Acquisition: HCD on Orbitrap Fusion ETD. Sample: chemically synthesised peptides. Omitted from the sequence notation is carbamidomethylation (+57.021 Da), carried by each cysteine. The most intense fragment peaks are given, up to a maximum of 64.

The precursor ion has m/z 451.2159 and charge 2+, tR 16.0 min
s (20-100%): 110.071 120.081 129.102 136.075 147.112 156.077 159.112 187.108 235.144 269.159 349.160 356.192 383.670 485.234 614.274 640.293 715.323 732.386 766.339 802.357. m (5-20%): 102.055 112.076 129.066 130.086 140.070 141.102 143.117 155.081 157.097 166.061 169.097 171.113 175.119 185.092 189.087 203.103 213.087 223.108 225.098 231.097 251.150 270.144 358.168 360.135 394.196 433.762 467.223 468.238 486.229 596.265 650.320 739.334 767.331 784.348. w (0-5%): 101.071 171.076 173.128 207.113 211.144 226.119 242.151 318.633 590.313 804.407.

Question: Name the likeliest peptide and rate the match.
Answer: VSTEESLH
Confidence: firm, 99%

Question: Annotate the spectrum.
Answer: 102.06 immonium E; 110.07 immonium H; 156.08 y1; 159.11 a2; 169.10 b2-H2O; 171.08 internal-ST-H2O; 187.11 b2; 189.09 internal-ST; 203.10 internal-TE-CO; 213.09 internal-TE-H2O; 231.10 internal-TE; 251.15 y2-H2O; 269.16 y2; 270.14 b3-H2O; 349.16 y6-H2O 2+; 356.19 y3; 358.17 y6 2+; 360.14 internal-TEE; 467.22 y4-H2O; 485.23 y4; 486.23 y4 13C; 596.27 y5-H2O; 614.27 y5; 715.32 y6; 784.35 y7-H2O; 802.36 y7

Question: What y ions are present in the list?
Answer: y1, y2, y3, y4, y5, y6 and y7.